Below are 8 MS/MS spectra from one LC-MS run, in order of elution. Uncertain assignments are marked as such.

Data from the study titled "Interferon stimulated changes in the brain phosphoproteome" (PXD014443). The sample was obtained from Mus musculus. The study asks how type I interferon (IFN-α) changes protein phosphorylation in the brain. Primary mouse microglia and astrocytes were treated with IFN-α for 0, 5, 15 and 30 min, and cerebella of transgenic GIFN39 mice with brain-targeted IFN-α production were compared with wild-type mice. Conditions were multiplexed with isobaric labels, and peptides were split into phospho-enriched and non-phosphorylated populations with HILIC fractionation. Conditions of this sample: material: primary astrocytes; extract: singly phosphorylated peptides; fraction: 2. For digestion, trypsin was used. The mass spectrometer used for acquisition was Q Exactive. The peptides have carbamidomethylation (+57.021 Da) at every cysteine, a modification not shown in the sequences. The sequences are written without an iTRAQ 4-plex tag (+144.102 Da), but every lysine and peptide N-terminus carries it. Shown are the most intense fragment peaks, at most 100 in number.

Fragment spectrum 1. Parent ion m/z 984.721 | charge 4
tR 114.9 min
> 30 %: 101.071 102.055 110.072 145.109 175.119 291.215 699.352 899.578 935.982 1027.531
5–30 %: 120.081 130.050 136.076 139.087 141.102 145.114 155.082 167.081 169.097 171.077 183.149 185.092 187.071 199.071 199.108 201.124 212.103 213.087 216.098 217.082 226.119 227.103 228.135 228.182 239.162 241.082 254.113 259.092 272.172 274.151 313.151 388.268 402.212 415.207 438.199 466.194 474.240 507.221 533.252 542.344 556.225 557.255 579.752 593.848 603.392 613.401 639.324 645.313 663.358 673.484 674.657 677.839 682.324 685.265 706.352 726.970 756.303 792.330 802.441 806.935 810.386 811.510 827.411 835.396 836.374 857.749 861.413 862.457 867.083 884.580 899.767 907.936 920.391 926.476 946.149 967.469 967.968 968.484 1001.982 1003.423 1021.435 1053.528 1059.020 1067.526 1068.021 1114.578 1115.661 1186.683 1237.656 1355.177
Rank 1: EQMGSDQTHLFQKDSLPSDS(ph)PPITVQPQANNR isolated at M+2 (medium); alternatively EQMGSDQTHLFQKDSLPS(ph)DSPPITVQPQANNR isolated at M+2 (very low); alternatively EQMGSDQTHLFQKDS(ph)LPSDSPPITVQPQANNR isolated at M+2 (very low)
The fragments leave the site open.
Peak assignments for the leading candidate: imm(Q) 101.071, imm(E) 102.055, imm(H) 110.072, imm(F) 120.081, intact tag 145.109, y1 175.119, b1 274.151, b2 402.212, y4 474.240, b3 533.252, b9++ 579.752, b14+++ 645.313, int(FQKD) 663.358, y6-NH3 682.324, y6 699.352, b6 792.330, y7-NH3 810.386, y7 827.411, b7 920.391, y8 926.476, b14++ 967.469, b14++ isotope 967.968, b15-H2O++ 1001.982, b8-H2O 1003.423, b8 1021.435, y9 1027.531, b16-NH3++ 1059.020, b16++ 1067.526, b16++ isotope 1068.021, y11 1237.656

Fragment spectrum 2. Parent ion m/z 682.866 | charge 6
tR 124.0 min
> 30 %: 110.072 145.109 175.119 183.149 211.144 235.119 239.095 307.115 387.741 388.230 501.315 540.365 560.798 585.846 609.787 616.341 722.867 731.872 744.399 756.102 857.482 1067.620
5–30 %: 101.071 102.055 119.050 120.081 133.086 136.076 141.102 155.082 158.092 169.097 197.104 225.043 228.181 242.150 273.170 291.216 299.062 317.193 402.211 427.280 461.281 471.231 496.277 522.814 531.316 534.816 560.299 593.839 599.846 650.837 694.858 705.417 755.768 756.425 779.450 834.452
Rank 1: QES(ph)FTKEPTSGPPAPGKLPHISSHPLLQDLAAAR isolated at M+2 (fairly high); alternatively QESFT(ph)KEPTSGPPAPGKLPHISSHPLLQDLAAAR isolated at M+2 (very low)
The fragments leave the site open.
Backbone bonds with an ion: 13 of 33
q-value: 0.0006
Order not shown by the fragments: S3-E7, P8-P13, P15-H24, P25-L26
Peak assignments for the leading candidate: imm(Q) 101.071, imm(E) 102.055, imm(H) 110.072, imm(F) 120.081, int(PA-CO) 141.102, intact tag 145.109, int(GP) 155.082, y1-NH3 158.092, int(PA) 169.097, y1 175.119, int(LP-CO) 183.149, int(LP) 211.144, int(PH) 235.119, int(LQ) 242.150, b1 273.170, y3 317.193, y4 388.230, b2 402.211, int(PGK) 427.280, b3-H3PO4 471.231, b6-H3PO4++ 496.277, y5 501.315, int(PGKL) 540.365, b7-H3PO4++ 560.798, y11-H2O++ 593.839, b7++ 609.787, y6 616.341, b11-H3PO4++ 731.872, y7 744.399, y20+++ 755.768, y20+++ isotope 756.102, y21+++ 779.450, y8 857.482, y10 1067.620

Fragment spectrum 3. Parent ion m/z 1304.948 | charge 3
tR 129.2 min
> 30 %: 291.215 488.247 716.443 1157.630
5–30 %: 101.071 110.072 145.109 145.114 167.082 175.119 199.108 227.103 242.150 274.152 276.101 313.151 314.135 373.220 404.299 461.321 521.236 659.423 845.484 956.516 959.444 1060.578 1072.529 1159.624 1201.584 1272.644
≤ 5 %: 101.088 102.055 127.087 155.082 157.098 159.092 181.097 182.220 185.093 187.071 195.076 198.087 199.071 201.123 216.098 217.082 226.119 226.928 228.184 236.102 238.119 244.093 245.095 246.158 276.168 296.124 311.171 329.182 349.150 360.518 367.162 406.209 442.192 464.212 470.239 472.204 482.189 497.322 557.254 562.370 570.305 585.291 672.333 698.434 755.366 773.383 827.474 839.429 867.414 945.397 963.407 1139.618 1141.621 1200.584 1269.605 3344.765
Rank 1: EVDPSTGELQS(ph)LQM(ox)PESEGPSSLDPSQEGPTGLK isolated at M+2 (low); alternatively EVDPSTGELQSLQM(ox)PES(ph)EGPSSLDPSQEGPTGLK isolated at M+2 (very low); alternatively EVDPSTGELQSLQM(ox)PESEGPS(ph)SLDPSQEGPTGLK isolated at M+2 (very low); alternatively EVDPSTGELQSLQM(ox)PESEGPSS(ph)LDPSQEGPTGLK isolated at M+2 (very low)
The fragments leave the site open.
Peak assignments for the leading candidate: imm(Q) 101.071, imm(E) 102.055, int(GP-CO) 127.087, intact tag 145.109, int(GP) 155.082, int(PS-CO) 157.098, int(PS-H2O) 167.082, int(PT-H2O) 181.097, int(PS) 185.093, int(GE) 187.071, int(SQ-H2O) 198.087, int(ES-H2O) 199.071, int(PT) 199.108, int(SL) 201.123, int(SQ) 216.098, int(ES) 217.082, int(PE) 227.103, int(LQ) 242.150, int(M(ox)P) 245.095, a1 246.158, b1 274.152, int(QM(ox)) 276.101, y1 291.215, int(PES-H2O) 296.124, int(PSQ) 313.151, int(PES) 314.135, b2 373.220, y2 404.299, int(PSQE) 442.192, y3 461.321, b3-H2O 470.239, int(PSTGE) 472.204, b3 488.247, y4 562.370, int(PSTGEL) 585.291, y5 659.423, b5 672.333, y6-H2O 698.434, y6 716.443, b6-H2O 755.366, b6 773.383, y7-H2O 827.474, y7 845.484, y8-NH3 956.516, b8 959.444, y9 1060.578, b9 1072.529, y10-H2O 1139.618, y10 1157.630, b10 1200.584, b10 isotope 1201.584, b11-H3PO4 1269.605

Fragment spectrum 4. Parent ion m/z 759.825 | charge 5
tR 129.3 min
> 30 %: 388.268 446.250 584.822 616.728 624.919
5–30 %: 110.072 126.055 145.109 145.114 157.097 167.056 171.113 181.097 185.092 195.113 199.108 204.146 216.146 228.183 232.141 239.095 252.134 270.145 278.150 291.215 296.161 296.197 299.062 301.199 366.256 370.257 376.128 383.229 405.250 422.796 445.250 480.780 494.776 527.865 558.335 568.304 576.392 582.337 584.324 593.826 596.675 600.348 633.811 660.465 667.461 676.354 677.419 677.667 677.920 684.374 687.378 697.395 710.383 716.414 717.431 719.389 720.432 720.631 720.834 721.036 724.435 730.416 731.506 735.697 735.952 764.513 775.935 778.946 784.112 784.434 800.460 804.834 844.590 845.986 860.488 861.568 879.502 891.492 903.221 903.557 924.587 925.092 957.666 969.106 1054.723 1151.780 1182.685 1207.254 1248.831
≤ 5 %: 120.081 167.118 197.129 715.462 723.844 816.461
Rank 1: AYGNKS(ph)PPTPTALLS(ph)PTKEPPPLLAKPK isolated at M+1 (low); alternatively AYGNKS(ph)PPT(ph)PTALLSPTKEPPPLLAKPK isolated at M+1 (very low); alternatively AYGNKS(ph)PPTPT(ph)ALLSPTKEPPPLLAKPK isolated at M+1 (very low)
The fragments leave the site open.
Peak assignments for the leading candidate: intact tag 145.109, b1 216.146, int(PTA-H2O) 252.134, int(PTA) 270.145, int(PPT-H2O) 278.150, y1 291.215, int(PPT) 296.161, y4++ 366.256, y2-H2O 370.257, int(PTAL) 383.229, y2 388.268, int(PPPL) 405.250, y5++ 422.796, b6-H3PO4++ 446.250, b7-H3PO4++ 494.776, y7++ 527.865, y8++ 576.392, b9-H3PO4++ 593.826, int(PTKE) 600.348, y13+++ 616.728, y9++ 624.919, b9-H2O++ 633.811, y3 660.465, int(PLLAK) 667.461, y4 731.506, int(PPLLAK) 764.513, y5 844.590, b6-H3PO4 891.492, y13++ 924.587, y13++ isotope 925.092, y6 957.666, y7 1054.723, y8 1151.780, y9 1248.831

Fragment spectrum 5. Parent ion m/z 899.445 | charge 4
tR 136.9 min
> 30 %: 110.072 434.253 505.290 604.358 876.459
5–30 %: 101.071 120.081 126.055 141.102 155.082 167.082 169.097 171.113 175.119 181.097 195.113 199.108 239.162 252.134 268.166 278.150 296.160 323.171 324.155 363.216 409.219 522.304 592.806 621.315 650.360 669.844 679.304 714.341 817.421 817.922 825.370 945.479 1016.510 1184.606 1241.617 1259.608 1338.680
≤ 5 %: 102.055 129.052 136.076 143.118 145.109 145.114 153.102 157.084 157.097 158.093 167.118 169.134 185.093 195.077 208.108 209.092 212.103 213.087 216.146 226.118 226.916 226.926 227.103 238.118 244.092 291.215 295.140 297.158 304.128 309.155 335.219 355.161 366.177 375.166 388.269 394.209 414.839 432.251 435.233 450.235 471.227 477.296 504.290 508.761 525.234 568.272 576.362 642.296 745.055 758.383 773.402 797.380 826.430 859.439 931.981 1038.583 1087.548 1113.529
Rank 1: AFAAVPTVHPPENSATQPPTPGPAAS(ph)PEQLSFR isolated at M+1 (high)
Backbone bonds with an ion: 13 of 32
Order not shown by the fragments: P6-H9, P10-A15, T16-Q17, P18-S26, P27-E28, S31-F32
Peak assignments: imm(Q) 101.071, imm(E) 102.055, imm(H) 110.072, imm(F) 120.081, int(PA-CO) 141.102, int(AV-CO) 143.118, intact tag 145.109, int(PG) 155.082, y1-NH3 158.093, int(PP-CO) 167.118, int(PA) 169.097, int(AV) 171.113, y1 175.119, int(PT-H2O) 181.097, int(PP) 195.113, int(PT) 199.108, int(PE-H2O) 209.092, b1 216.146, int(QP) 226.118, int(PE) 227.103, int(EN) 244.092, int(PGP) 252.134, int(AVP) 268.166, int(PPT-H2O) 278.150, int(PPT) 296.160, int(GPAA) 297.158, int(QPP) 323.171, int(PPE) 324.155, a2 335.219, int(PEQ) 355.161, b2 363.216, int(PGPAA) 394.209, y3 409.219, b3 434.253, int(PTVH) 435.233, int(PPTPG) 450.235, a4 477.296, y4-H2O 504.290, b4 505.290, y9-H3PO4++ 508.761, y4 522.304, int(PPENS) 525.234, a5 576.362, y11-H3PO4++ 592.806, b5 604.358, y12-H3PO4++ 621.315, y5 650.360, y13-H3PO4++ 669.844, b14-NH3++ 773.402, b15++ 817.421, b15++ isotope 817.922, y7-NH3 859.439, y7 876.459, b17++ 931.981, y8-H3PO4 945.479, y9-H3PO4 1016.510, b9 1038.583, y10-H3PO4 1087.548, y11-H3PO4 1184.606, y12-H3PO4 1241.617, y13-H3PO4 1338.680

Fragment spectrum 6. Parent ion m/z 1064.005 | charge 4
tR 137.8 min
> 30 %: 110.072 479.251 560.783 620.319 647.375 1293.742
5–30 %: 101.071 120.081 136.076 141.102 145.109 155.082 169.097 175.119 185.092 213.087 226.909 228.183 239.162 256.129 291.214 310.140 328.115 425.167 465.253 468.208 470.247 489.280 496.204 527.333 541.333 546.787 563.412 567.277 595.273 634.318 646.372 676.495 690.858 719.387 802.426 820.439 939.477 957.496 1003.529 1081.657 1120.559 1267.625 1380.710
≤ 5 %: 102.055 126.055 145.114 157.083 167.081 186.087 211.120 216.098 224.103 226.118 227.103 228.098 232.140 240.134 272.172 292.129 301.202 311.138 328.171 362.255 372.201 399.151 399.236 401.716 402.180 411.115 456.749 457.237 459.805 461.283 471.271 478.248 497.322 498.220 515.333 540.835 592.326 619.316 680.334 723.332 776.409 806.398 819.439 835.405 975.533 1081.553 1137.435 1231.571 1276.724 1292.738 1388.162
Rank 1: GTSVMVTHYFLPPDDAVQS(ph)DDDSGTVPDYNQLKK isolated at M+1 (very low); alternatively GTSVMVTHYFLPPDDAVQSDDDS(ph)GTVPDYNQLKK isolated at M+1 (very low); alternatively GTSVMVTHYFLPPDDAVQ(deam)S(ph)DDDSGTVPDYNQLKK (very low); alternatively GTSVMVTHYFLPPDDAVQSDDDSGT(ph)VPDYNQLKK isolated at M+1 (very low)
Peak assignments for the leading candidate: imm(Q) 101.071, imm(H) 110.072, imm(F) 120.081, imm(Y) 136.076, intact tag 145.109, int(PD-CO) 185.092, int(PD) 213.087, y1 291.214, int(PPD) 310.140, int(YF) 311.138, int(PDD) 328.115, b3-H2O 372.201, int(PDDA) 399.151, int(THY) 402.180, int(PPDD) 425.167, y5++ 459.805, a4 461.283, b8-H2O++ 470.247, b4-H2O 471.271, b8++ 479.251, b4 489.280, int(PPDDA) 496.204, int(PDDAV) 498.220, y6++ 541.333, b9++ 560.783, y2 563.412, a5 592.326, int(PPDDAV) 595.273, b5 620.319, b10++ 634.318, y8++ 647.375, y3 676.495, b11++ 690.858, b6 719.387, b7-H2O 802.426, b7 820.439, b8-H2O 939.477, b8 957.496, y6 1081.657, b9 1120.559, b10 1267.625, y8-NH3 1276.724, y8 1293.742, b11 1380.710

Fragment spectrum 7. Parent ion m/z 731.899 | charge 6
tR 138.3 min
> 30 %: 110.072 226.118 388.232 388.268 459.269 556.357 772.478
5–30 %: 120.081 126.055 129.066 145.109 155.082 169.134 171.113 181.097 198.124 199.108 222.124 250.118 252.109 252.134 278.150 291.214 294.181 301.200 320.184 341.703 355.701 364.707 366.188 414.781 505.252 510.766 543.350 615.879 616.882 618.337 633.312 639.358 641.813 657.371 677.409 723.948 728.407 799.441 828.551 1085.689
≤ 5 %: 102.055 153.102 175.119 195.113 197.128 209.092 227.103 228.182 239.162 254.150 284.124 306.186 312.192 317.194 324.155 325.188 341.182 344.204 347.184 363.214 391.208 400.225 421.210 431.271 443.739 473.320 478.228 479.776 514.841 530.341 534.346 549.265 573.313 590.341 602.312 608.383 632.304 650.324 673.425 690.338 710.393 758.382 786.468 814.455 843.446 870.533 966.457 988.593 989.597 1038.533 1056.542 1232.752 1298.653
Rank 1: ATAAPTAASST(ph)PPPEGATPQPGVHNLPVPTLFGTVKPAPK isolated at M+1 (low); alternatively ATAAPTAASSTPPPEGAT(ph)PQPGVHNLPVPTLFGTVKPAPK isolated at M+1 (very low); alternatively ATAAPTAASS(ph)TPPPEGATPQPGVHNLPVPTLFGTVKPAPK isolated at M+1 (very low)
The fragments leave the site open.
Peak assignments for the leading candidate: imm(E) 102.055, imm(H) 110.072, imm(F) 120.081, int(GA) 129.066, intact tag 145.109, int(PG) 155.082, int(PV-CO) 169.134, int(PT-CO) 171.113, int(PT-H2O) 181.097, int(PP) 195.113, int(PV) 197.128, int(PQ-CO) 198.124, int(PT) 199.108, int(PE-H2O) 209.092, int(PQ) 226.118, int(PE) 227.103, int(HN) 252.109, int(PGV) 254.150, int(PEG) 284.124, y1 291.214, int(PVP) 294.181, int(PTL) 312.192, b2 317.194, int(PPE) 324.155, int(NLP) 325.188, int(TAAP) 341.182, b3 388.232, y2 388.268, int(PGVH) 391.208, y5++ 414.781, int(PPPE) 421.210, a4 431.271, b4 459.269, int(TVK) 473.320, int(PPPEG) 478.228, int(PGVHN) 505.252, y7++ 514.841, int(GTVK) 530.341, y8-H2O++ 534.346, y8++ 543.350, int(PPPEGA) 549.265, y4 556.357, y9++ 616.882, int(PGVHNL) 618.337, b6-H2O 639.358, b6 657.371, y10++ 673.425, b7-H2O 710.393, y11++ 723.948, b7 728.407, y12++ 772.478, y20+++ 786.468, b8 799.441, y5 828.551, y14++ 870.533, b11-H3PO4 1056.542, y8 1085.689, y9 1232.752

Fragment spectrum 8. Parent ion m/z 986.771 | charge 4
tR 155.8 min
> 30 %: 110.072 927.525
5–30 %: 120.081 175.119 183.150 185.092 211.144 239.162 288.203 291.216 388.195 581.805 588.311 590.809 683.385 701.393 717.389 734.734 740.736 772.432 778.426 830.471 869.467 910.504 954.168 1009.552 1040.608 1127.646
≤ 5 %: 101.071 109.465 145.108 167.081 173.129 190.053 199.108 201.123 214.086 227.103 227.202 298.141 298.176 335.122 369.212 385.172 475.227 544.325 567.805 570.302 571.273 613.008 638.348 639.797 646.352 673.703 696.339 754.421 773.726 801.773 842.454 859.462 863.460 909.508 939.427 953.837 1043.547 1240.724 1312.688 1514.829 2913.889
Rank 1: SSS(ph)SLLASPSHIAAKEPTPSIASDISLPIATQELR isolated at M+1 (very low); alternatively SS(ph)SSLLASPSHIAAKEPTPSIASDISLPIATQELR isolated at M+1 (very low); alternatively S(ph)SSSLLASPSHIAAKEPTPSIASDISLPIATQELR isolated at M+1 (very low); alternatively SSSS(ph)LLASPSHIAAKEPTPSIASDISLPIATQELR isolated at M+1 (very low)
The fragments leave the site open.
Peak assignments for the leading candidate: imm(Q) 101.071, imm(H) 110.072, intact tag 145.108, int(SP-H2O) 167.081, int(SL-CO) 173.129, y1 175.119, int(LP-CO) 183.150, int(SP) 185.092, int(PT) 199.108, int(SL) 201.123, int(LP) 211.144, int(EP) 227.103, y2 288.203, int(PSI) 298.176, int(LASP) 369.212, b3-H3PO4 388.195, b4-H3PO4 475.227, int(AAKE) 544.325, int(PSIASD) 571.273, b5-H3PO4 588.311, b11-H3PO4++ 590.809, b11++ 639.797, y5 646.352, b12++ 696.339, b6-H3PO4 701.393, y6 717.389, b7-H3PO4 772.432, y7 830.471, b8-H3PO4 859.462, y8-H2O 909.508, y8-NH3 910.504, y8 927.525, b8-H2O 939.427, y9 1040.608, b10-H3PO4 1043.547, y10 1127.646, y11 1240.724